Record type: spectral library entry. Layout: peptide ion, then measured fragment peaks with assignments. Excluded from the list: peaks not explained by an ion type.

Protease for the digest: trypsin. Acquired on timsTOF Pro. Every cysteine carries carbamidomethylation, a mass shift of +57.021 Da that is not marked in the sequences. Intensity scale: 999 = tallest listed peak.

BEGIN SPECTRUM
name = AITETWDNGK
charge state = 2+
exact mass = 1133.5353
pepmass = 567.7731
质荷比          相对强度         归属
======================================
397.21       41           b4-H2O
433.20       162          y4
532.25       38           y9(2+)
602.25       51           y5-NH3
619.28       273          y5
703.30       50           y6-NH3
720.33       558          y6
831.36       105          y7-H2O
849.37       416          y7
932.40       233          y8-H2O
950.42       999          y8
1045.49      45           y9-H2O
END SPECTRUM
ID confidence: confident, 99%

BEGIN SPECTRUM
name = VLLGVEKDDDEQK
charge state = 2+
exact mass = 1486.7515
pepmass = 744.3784
质荷比          相对强度         归属
======================================
383.26       14           b4
519.24       12           y4
735.87       14           p-NH3(2+)
749.28       21           y6
877.39       16           y7
1006.43      50           y8
1084.54      15           b10
1162.52      84           y10
1275.59      168          y11
1388.68      69           y12
1487.75      999          p
END SPECTRUM
ID confidence: confident, 99%